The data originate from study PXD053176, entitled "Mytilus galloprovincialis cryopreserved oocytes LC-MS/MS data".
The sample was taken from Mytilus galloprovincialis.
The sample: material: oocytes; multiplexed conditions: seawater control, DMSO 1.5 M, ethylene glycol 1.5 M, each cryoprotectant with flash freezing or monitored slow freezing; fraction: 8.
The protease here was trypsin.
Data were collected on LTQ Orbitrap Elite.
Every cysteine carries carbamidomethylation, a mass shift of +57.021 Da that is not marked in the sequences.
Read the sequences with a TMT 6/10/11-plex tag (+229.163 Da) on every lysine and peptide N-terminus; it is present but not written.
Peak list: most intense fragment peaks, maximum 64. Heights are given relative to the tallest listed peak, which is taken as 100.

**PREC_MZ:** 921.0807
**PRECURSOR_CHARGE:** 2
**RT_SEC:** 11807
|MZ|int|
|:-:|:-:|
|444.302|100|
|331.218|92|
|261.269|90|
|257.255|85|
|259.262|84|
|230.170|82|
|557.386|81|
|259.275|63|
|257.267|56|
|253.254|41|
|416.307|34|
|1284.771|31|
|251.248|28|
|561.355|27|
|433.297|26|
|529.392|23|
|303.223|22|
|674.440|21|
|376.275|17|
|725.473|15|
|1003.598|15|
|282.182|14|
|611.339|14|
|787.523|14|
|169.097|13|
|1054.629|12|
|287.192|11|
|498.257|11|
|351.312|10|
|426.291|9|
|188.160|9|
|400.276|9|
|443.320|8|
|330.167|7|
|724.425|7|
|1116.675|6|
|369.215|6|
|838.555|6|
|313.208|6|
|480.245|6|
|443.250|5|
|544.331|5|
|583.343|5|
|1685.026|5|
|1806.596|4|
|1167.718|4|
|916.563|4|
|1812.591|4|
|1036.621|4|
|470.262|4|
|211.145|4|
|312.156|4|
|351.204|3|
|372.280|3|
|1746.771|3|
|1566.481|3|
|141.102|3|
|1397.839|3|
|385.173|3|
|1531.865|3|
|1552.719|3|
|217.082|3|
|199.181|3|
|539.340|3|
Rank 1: TLLPALSELLQGK (confidence 99%)
Formula: C79[13C]8H151N17[15N]2O23
Theoretical neutral mass: 1840.1439 Da
Explained intensity: 57%
Backbone bonds with an ion: 11 of 12
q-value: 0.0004
What each peak is: internal PA-CO 141.102 | internal PA 169.097 | internal LP 211.145 | internal SE 217.082 | cleaved tag 230.170 | internal LPA 282.182 | a1 303.223 | internal LSE-H2O 312.156 | internal LSE 330.167 | b1 331.218 | internal PALS 369.215 | y1 376.275 | a2 416.307 | b2-H2O 426.291 | y2 433.297 | internal LSEL 443.250 | b2 444.302 | internal PALSE 498.257 | a3 529.392 | y3-NH3 544.331 | b3 557.386 | y3 561.355 | internal PALSEL 611.339 | y4 674.440 | b5 725.473 | y5 787.523 | b6 838.555 | y6 916.563 | y7 1003.598 | b8-H2O 1036.621 | b8 1054.629 | y8 1116.675 | b9 1167.718 | y10 1284.771